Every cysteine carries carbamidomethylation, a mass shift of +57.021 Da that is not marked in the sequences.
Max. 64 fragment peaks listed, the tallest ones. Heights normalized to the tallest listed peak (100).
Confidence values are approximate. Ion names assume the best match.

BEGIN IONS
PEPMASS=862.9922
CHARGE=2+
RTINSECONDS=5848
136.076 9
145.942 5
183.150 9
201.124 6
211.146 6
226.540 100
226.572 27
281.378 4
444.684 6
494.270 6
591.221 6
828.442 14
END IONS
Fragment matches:
201.124 b2
828.442 y7
Suggested sequence: SLLPILLM[Oxidation]PAAWQQK, probability 0.60; alternatively none of these, probability 0.40
Precursor neutral mass: 1723.970 Da

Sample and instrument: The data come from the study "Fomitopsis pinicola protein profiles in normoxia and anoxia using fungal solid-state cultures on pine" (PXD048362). Organism of origin: Fomitopsis pinicola. enzyme=trypsin. Acquisition instrument: Orbitrap Exploris 480.